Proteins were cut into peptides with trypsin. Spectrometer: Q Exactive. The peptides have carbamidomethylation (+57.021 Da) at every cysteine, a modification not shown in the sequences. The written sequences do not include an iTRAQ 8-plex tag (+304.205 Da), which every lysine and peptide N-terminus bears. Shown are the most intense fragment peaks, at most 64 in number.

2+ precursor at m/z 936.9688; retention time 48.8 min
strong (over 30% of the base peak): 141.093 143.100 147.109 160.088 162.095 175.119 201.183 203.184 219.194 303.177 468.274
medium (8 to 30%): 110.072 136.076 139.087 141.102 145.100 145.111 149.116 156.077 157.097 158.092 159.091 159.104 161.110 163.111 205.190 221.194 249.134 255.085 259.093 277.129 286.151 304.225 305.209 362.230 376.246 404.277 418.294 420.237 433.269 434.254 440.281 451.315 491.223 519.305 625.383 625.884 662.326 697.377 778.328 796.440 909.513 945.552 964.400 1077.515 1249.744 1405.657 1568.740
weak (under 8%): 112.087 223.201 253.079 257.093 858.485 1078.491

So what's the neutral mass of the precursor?
With 1.00728 as the proton mass, (m/z − 1.00728) × 2 = 1871.923 Da.

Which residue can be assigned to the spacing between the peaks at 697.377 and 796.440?
The two peaks differ by 99.063; this matches valine (V), residue mass 99.068.

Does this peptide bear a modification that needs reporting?
Modifications to report: none.

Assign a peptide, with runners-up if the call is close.
YTQVLWSGSEDQR
Estimated confidence: 99%
Alternative assignments: -

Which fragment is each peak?
112.09: immonium R-NH3, 136.08: immonium Y, 158.09: y1-NH3, 159.09: immonium W, 175.12: y1, 286.15: y2-NH3, 303.18: y2, 305.21: tag ion, 440.28: a1, 468.27: b1, 697.38: b3, 778.33: y7, 796.44: b4, 909.51: b5, 964.40: y8, 1077.52: y9, 1405.66: y12

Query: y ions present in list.
y1, y2, y7, y8, y9 and y12.

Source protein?
Integrin alpha-3 (ITGA3, P26006), residues 144 to 156.

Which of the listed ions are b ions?
b1, b3, b4 and b5.